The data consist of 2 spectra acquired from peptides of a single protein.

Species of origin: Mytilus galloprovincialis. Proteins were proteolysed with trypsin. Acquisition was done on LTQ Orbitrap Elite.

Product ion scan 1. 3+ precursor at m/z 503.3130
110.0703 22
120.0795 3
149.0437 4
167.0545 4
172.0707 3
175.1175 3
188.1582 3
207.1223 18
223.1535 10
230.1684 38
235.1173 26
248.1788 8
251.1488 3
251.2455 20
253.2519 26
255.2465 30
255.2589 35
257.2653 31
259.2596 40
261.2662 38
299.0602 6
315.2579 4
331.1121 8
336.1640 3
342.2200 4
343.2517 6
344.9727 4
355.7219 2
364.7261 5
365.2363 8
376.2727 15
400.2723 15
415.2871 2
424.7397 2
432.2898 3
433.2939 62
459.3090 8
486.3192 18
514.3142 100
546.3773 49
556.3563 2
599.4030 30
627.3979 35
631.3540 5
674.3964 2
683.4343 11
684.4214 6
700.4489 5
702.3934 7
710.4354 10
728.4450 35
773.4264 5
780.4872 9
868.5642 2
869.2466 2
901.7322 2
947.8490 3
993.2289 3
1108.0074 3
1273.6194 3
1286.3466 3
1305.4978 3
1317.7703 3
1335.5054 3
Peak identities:
y1 +K(tmt) 376.2727
y2 +G 433.2939
y3 +I 546.3773
y4 +H 683.4343
y4 2+ 342.2200
y5 +P 780.4872
b1 +(tmt)-L 343.2517
b2 +G 400.2723
b3 +N 514.3142
b4 +I 627.3979
b5 +T 728.4450
b5-H2O 710.4354
a1 315.2579
a3 486.3192
a4 599.4030
a5 700.4489
internal-GN 172.0707
internal-PH-CO 207.1223
internal-HI-CO 223.1535
internal-PH 235.1173
internal-HI 251.1488
internal-TPH 336.1640
H immonium 110.0703
tag ion 230.1684
First choice: (tmt)-LGNITPHIGK(tmt), probability 99%

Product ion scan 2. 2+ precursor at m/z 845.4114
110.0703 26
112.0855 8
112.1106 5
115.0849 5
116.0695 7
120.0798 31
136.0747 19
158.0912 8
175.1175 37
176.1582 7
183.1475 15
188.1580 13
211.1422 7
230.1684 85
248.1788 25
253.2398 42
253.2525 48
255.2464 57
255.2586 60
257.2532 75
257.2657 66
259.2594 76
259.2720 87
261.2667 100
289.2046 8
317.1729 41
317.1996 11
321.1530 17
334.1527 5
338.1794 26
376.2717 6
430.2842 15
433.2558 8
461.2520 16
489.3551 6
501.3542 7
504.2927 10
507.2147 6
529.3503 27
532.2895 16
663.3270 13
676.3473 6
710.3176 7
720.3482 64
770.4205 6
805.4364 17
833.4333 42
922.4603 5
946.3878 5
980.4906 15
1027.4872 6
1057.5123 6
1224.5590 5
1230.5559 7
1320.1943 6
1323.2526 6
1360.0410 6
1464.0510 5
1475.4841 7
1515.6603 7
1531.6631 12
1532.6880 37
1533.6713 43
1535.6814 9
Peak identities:
y1 +R 175.1175
y2 +Y 338.1794
y5 +WGE 710.3176
y8 +GLF 1027.4872
b1 +(tmt)-S 317.1996
b3 +GS 461.2520
b4 +A 532.2895
b5 +M 663.3270
b6 +G 720.3482
b7 +L 833.4333
b8 +F 980.4906
y1-NH3 158.0912
y2-NH3 321.1530
y4-NH3 507.2147
a1 289.2046
a3 433.2558
a4 504.2927
a7 805.4364
R-NH3 immonium 112.0855
F immonium 120.0798
Y immonium 136.0747
tag ion 230.1684
First choice: (tmt)-SGSAMGLFWGEYR, probability 99%

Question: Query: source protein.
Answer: NADPH2:quinone reductase (MGAL_10B038593, A0A8B6F1K9).

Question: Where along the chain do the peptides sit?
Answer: SGSAMGLFWGEYR (277-289), LGNITPHIGK (309-318).

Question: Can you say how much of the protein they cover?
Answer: Covered: 23 of 352 residues = 7%.